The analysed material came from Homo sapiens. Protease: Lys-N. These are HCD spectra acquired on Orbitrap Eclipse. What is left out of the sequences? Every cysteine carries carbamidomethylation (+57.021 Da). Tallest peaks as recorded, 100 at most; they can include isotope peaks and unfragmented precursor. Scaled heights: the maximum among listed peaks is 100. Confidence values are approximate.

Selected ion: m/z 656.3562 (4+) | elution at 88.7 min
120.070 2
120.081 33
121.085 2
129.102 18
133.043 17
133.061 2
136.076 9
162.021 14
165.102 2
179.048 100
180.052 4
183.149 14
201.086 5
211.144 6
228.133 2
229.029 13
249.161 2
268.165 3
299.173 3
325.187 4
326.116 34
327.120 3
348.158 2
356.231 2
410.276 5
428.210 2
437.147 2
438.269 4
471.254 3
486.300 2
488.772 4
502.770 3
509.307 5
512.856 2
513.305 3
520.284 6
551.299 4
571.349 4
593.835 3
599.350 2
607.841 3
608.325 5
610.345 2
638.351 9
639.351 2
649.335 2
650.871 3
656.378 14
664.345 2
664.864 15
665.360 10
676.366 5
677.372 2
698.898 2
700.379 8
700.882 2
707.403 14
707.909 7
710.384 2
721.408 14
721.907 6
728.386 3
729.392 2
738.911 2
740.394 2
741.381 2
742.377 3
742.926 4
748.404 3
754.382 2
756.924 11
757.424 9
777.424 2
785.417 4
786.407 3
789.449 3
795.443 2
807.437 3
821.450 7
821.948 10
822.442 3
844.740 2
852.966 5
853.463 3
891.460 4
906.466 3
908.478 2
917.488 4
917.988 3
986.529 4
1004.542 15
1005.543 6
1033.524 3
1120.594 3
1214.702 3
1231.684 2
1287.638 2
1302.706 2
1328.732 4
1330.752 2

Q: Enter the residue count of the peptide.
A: 22 amino acid residues.

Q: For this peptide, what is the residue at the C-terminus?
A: Phenylalanine, symbol F.

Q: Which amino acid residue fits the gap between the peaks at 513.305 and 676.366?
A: The difference is 163.061, which corresponds to tyrosine (Y), residue mass 163.063.

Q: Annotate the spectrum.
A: y_4 (520.284) | y_5 +E (649.335) | y_6 +K (777.424) | y_7 +E (906.466) | y_9 +TL (1120.594) | y_12++ +DLK (738.911) | y_13++ +I (795.443) | y_14++ +D (852.966) | y_15++ +E (917.488) | b_5 (513.305) | b_6 +Y (676.366) | b_7 +L (789.449) | b_9 +ED (1033.524) | y_10-NH3 (1231.684) | y_15-H2O++ (908.478) | imm. F (120.081) | imm. Y (136.076) | imm. F 13C (121.085) | b_6 13C (677.372) | y_14++ 13C (853.463) | y_15++ 13C (917.988)

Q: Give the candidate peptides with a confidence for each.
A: KAALEYLEDIDLKTLEKEPRTF
Confidence: 0.99
Probably co-isolated: KNLDKEYLPIGGLAEFC/3 at m/z 656.34, with y_1 (179.048) | y_2 (326.116) | b_3 (356.231) | b_4 (471.254) | b_5 (599.350) | b_7 (891.460) | b_8 (1004.542)